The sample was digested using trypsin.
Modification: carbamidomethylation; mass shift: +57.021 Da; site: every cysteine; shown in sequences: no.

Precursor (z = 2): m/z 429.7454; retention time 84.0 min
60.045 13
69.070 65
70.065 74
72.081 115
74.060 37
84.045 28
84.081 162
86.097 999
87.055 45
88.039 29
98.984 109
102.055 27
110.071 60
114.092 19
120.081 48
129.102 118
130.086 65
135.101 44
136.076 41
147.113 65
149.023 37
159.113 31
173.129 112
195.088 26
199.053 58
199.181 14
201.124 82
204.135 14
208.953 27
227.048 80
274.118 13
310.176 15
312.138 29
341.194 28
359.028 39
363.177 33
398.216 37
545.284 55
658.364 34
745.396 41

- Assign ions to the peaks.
  imm. L/I	86.097
imm. K-NH3	84.081
y(1)-H2O	129.102
a(2)	173.129
b(2)	201.124
y(1)-NH3	130.086
y(1)	147.113
imm. H	110.071
y(5)	545.284
imm. F	120.081
y(7)	745.396
y(4)	398.216
y(6)	658.364
y(3)	341.194
int GH	195.088
y(2)	204.135
imm. S	60.045

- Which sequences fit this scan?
  ISLFGHGK [99%]

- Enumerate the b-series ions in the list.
  b2.